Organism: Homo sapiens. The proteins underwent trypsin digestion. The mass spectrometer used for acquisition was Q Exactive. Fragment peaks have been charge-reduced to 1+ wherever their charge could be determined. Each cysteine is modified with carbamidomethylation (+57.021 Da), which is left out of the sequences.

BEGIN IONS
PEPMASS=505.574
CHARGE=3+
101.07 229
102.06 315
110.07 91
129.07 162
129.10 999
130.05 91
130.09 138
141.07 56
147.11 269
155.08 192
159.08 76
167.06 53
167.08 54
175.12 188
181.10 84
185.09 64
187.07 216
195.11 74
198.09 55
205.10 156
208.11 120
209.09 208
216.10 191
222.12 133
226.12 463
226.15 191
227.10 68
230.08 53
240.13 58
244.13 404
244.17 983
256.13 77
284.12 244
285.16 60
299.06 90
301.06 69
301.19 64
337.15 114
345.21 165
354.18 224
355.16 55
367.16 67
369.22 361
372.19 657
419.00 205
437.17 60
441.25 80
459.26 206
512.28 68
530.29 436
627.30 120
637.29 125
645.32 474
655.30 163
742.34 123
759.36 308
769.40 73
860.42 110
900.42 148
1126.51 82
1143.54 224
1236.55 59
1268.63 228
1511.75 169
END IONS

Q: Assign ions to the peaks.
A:
  101.07 immonium Q
  102.06 immonium E
  129.10 y_1-H2O+
  130.09 y_1-NH3+
  147.11 y_1+
  155.08 internal-PG
  159.08 internal-GE-CO
  187.07 internal-GE
  198.09 internal-TN-H2O
  216.10 internal-TN
  226.12 b_2-H2O+
  226.15 y_2-H2O+
  227.10 b_2-NH3+
  230.08 internal-ND
  244.13 b_2+
  244.17 y_2+
  284.12 internal-PGE
  345.21 y_3+
  354.18 b_3-H2O+
  355.16 b_3-NH3+
  372.19 b_3+
  441.25 y_4-H2O+
  459.26 y_4+
  512.28 y_5-H2O+
  530.29 y_5+
  637.29 b_6-H2O+
  645.32 y_6+
  655.30 b_6+
  742.34 y_7-NH3+
  759.36 y_7+
  860.42 y_8+
  1126.51 y_11-NH3+
  1143.54 y_11+

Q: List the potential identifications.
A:
- DKQPGETNDANTPK 0.99

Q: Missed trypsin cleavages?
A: The count is 1, after K2.